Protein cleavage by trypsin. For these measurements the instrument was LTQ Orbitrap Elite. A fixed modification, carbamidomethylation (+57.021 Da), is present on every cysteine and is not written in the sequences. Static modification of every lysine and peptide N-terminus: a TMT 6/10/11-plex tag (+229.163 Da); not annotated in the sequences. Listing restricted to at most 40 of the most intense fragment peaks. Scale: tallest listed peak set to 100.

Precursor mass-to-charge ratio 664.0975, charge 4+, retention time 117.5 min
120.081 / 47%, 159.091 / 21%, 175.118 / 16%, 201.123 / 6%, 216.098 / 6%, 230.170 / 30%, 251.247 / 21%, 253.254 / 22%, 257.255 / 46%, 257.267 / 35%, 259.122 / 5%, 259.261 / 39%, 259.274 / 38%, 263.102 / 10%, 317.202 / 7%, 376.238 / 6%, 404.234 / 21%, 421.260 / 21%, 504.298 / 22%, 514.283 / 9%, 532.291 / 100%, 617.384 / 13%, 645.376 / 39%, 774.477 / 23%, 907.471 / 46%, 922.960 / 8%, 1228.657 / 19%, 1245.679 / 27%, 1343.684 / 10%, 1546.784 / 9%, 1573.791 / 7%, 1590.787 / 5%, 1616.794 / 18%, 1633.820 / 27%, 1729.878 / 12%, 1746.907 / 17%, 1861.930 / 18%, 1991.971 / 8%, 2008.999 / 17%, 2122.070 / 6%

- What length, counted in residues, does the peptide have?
  The peptide is 18 residues long.

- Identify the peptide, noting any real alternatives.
  SSQIFDLSWDAERDQNKR, probability 0.99

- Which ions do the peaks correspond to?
  m/z 120.081: imm(F)
m/z 159.091: imm(W)
m/z 175.118: y1
m/z 201.123: internal-LS
m/z 216.098: internal-SQ
m/z 230.170: tag ion
m/z 263.102: internal-FD
m/z 317.202: b1
m/z 376.238: a2
m/z 404.234: b2
m/z 504.298: a3
m/z 514.283: b3-H2O
m/z 532.291: b3
m/z 617.384: a4
m/z 645.376: b4
m/z 774.477: y4
m/z 907.471: b6
m/z 922.960: y13-NH3^2
m/z 1228.657: y8-NH3
m/z 1245.679: y8
m/z 1343.684: y9-NH3
m/z 1546.784: y10
m/z 1616.794: y11-NH3
m/z 1633.820: y11
m/z 1729.878: y12-NH3
m/z 1746.907: y12
m/z 1861.930: y13
m/z 1991.971: y14-NH3
m/z 2008.999: y14
m/z 2122.070: y15

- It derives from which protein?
  VWFD domain-containing protein (MGAL_10B086551, A0A8B6HLW0), residues 301 to 318 (shared; other genes: 1).